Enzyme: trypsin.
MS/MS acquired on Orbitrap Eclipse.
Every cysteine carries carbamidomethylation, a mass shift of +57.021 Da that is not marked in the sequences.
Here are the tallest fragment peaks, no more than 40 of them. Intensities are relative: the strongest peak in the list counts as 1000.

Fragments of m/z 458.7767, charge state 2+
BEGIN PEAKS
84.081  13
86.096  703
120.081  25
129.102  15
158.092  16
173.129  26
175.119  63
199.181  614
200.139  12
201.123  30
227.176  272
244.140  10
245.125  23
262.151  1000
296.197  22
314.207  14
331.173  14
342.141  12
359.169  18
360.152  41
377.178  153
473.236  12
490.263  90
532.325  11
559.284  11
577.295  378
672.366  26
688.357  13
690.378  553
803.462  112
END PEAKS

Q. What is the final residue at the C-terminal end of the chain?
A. Arginine (R)

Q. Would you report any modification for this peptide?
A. Yes, the peptide bears deamidation on N6.

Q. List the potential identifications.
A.
1) ILISLN[Deamidated]SR | 99%

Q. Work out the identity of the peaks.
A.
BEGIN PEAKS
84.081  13 [n/a]
86.096  703 [imm L/I]
120.081  25 [n/a]
129.102  15 [n/a]
158.092  16 [y1-17]
173.129  26 [int(IS-28)]
175.119  63 [y1]
199.181  614 [a2]
200.139  12 [n/a]
201.123  30 [int(IS)]
227.176  272 [b2]
244.140  10 [y2-18]
245.125  23 [y2-17]
262.151  1000 [y2]
296.197  22 [int(LIS-18)]
314.207  14 [int(LIS)]
331.173  14 [n/a]
342.141  12 [n/a]
359.169  18 [y3-18]
360.152  41 [y3-17]
377.178  153 [y3]
473.236  12 [y4-17]
490.263  90 [y4]
532.325  11 [n/a]
559.284  11 [y5-18]
577.295  378 [y5]
672.366  26 [y6-18]
688.357  13 [n/a]
690.378  553 [y6]
803.462  112 [y7]
END PEAKS

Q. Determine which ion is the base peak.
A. The peak at m/z 262.151 is y2: the last 2 residues (SR), charge 1+.

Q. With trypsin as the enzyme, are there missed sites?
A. The peptide contains none.